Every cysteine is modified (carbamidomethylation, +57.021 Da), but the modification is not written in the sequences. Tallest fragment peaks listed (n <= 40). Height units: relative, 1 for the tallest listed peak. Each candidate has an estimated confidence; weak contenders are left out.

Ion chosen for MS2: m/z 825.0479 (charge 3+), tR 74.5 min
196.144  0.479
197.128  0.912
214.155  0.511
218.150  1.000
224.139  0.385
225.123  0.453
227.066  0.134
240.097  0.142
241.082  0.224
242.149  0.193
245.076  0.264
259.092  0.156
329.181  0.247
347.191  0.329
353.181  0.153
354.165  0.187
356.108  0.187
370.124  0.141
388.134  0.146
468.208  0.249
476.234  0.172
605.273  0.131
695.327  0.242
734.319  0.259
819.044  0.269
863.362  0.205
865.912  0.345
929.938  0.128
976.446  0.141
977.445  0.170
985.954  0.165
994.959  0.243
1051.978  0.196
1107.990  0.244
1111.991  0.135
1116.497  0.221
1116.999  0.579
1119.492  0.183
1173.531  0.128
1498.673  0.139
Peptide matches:
1. QLEDEQNNLREQLEEEEEAK, almost certain, 99%
Modifications: none; Formula: C100H161N29O44; Monoisotopic mass: 2472.1252 Da; Precursor error: -1.4 ppm; Intensity explained: 78%; Cleavages seen: 12 of 19; Protein's organism: Dicentrarchus labrax; Order taken from the database: Q1-L2, D4-E5, N7-L9, R10-Q12, A19-K20
Annotation:
196.144  0.479 <none>
197.128  0.912 <none>
214.155  0.511 <a(2)>
218.150  1.000 <y(2)>
224.139  0.385 <b(2)-H2O>
225.123  0.453 <b(2)-NH3>
227.066  0.134 <int ED-H2O>
240.097  0.142 <none>
241.082  0.224 <int EE-H2O>
242.149  0.193 <b(2)>
245.076  0.264 <int ED>
259.092  0.156 <int EE>
329.181  0.247 <y(3)-H2O>
347.191  0.329 <y(3)>
353.181  0.153 <b(3)-H2O>
354.165  0.187 <b(3)-NH3>
356.108  0.187 <none>
370.124  0.141 <int EEE-H2O>
388.134  0.146 <int EEE>
468.208  0.249 <b(4)-H2O>
476.234  0.172 <y(4)>
605.273  0.131 <y(5)>
695.327  0.242 <y(11) 2+>
734.319  0.259 <y(6)>
819.044  0.269 <parent-H2O 3+>
863.362  0.205 <y(7)>
865.912  0.345 <y(14) 2+>
929.938  0.128 <y(15) 2+>
976.446  0.141 <y(8)>
977.445  0.170 <y(8) isotope>
985.954  0.165 <y(16)-NH3 2+>
994.959  0.243 <none>
1051.978  0.196 <y(17) 2+>
1107.990  0.244 <y(18)-NH3 2+>
1111.991  0.135 <none>
1116.497  0.221 <y(18) 2+>
1116.999  0.579 <y(18) 2+ isotope>
1119.492  0.183 <b(18)-H2O 2+>
1173.531  0.128 <none>
1498.673  0.139 <none>

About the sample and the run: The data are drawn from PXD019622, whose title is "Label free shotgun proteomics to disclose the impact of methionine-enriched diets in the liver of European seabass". The sample derives from Dicentrarchus labrax. Experimental condition: material: liver; time: 85 days of feeding. Proteolytic enzyme: trypsin. Instrument of acquisition: Q Exactive.